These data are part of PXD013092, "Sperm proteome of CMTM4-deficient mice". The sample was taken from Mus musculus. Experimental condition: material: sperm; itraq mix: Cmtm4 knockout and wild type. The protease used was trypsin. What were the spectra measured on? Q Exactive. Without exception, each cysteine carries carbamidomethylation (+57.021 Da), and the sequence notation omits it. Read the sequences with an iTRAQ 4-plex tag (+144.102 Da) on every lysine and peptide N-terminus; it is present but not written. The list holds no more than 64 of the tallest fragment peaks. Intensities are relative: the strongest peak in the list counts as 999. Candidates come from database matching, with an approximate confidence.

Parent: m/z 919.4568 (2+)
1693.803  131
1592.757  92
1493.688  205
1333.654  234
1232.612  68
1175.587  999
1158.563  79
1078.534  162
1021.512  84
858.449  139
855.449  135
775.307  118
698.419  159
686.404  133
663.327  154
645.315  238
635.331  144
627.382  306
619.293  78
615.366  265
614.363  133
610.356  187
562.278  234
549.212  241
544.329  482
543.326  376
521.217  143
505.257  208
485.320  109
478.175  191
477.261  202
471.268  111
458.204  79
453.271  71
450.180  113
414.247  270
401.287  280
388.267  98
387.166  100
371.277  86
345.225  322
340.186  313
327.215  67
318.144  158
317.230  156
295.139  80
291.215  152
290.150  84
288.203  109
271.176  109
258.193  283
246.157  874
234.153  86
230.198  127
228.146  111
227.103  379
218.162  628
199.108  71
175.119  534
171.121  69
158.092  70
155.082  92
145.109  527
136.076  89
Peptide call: TVCGTPGYCAPEILR [near certain, 99%]
Calculated monoisotopic mass: 1836.8984 Da
Precursor mass error: +0.3 ppm
Matched intensity: 69%
Bonds covered: 13 of 14
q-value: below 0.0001
Measured neutral mass: 1836.899 Da
Interpreted peaks: y10+ = 1175.59; b1+ = 246.16; a1+ = 218.16; y1+ = 175.12; tag ion = 145.11; internal PE = 227.10; b2+ = 345.23; internal PEI = 340.19; y5+ = 627.38; y3+ = 401.29; internal PGYCA = 549.21; b5-H2O+ = 645.32; b4+ = 562.28; y12+ = 1333.65; b3+ = 505.26; y13+ = 1493.69; a3+ = 477.26; internal PGYC = 478.18; y5-NH3+ = 610.36; y9+ = 1078.53; y6+ = 698.42; internal PGY = 318.14; a2+ = 317.23; b5+ = 663.33; a5+ = 635.33; y7+ = 858.45; y2+ = 288.20; y2-NH3+ = 271.18; y14+ = 1592.76; internal PG = 155.08; imm. Y = 136.08; y8+ = 1021.51; y10-NH3+ = 1158.56; internal TP = 199.11; internal PEIL = 453.27; y1-NH3+ = 158.09; b2-H2O+ = 327.22